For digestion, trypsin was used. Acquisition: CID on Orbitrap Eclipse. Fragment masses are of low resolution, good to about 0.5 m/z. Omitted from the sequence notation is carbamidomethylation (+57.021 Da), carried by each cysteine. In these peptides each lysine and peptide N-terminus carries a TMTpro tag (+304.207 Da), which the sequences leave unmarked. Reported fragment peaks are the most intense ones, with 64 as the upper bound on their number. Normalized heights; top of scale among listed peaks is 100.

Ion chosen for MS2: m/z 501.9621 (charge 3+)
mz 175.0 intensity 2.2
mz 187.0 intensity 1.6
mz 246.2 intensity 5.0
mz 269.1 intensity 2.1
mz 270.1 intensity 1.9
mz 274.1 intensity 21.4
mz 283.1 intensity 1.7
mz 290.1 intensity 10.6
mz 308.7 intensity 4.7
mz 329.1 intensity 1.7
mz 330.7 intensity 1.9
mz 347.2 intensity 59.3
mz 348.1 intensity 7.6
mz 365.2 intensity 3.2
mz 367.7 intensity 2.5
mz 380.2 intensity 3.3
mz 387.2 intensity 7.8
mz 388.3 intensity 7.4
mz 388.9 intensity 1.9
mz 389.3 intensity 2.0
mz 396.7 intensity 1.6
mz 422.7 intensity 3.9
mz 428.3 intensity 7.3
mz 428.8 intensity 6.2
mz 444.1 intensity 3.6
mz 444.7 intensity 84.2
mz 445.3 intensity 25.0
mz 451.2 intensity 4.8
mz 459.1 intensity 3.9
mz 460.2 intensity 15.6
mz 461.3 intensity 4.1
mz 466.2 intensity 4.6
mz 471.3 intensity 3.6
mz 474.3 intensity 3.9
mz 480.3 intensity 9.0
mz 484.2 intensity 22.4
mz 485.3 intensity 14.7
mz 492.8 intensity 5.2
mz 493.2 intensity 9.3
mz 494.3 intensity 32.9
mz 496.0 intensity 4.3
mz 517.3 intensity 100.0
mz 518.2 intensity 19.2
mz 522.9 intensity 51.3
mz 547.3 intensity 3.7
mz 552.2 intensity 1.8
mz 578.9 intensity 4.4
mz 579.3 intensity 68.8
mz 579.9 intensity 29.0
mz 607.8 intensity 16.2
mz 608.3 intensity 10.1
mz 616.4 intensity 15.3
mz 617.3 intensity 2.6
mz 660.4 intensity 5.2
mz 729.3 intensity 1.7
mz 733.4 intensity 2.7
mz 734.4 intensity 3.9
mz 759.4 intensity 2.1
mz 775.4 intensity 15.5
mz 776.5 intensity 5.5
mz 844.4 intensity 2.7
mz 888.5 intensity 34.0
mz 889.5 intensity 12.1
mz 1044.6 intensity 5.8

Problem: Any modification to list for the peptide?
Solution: Modifications to report: none.

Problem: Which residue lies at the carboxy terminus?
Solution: Arginine [R].

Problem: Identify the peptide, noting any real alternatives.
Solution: ELLDLVGLGDR
Match probability: 99%

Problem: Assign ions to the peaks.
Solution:
175.0 → y1
274.1 → b2++
290.1 → y2
308.7 → y6++
347.2 → y3
365.2 → y7++
422.7 → y8++
444.7 → b5++
460.2 → y4
461.3 → y4 isotope
494.3 → b6++
517.3 → y5
518.2 → y5 isotope
522.9 → b7++
547.3 → b2
579.3 → b8++
607.8 → b9++
616.4 → y6
617.3 → y6 isotope
660.4 → b3
775.4 → b4
776.5 → b4 isotope
844.4 → y8
888.5 → b5
889.5 → b5 isotope
1044.6 → b7

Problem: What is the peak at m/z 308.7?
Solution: The ion at m/z 308.7 is y6++, corresponding to the last 6 residues (VGLGDR), charge 2+.

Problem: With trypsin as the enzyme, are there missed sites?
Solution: Missed sites: 0.

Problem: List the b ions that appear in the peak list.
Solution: b2, b3, b4, b5, b6, b7, b8 and b9.

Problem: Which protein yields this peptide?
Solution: Putative AMINO-ACID ATP-BINDING ABC TRANSPORTER PROTEIN (KY5_2975, A0A291Q941), residues 149 to 159; the same sequence is also encoded elsewhere (other genes: 1).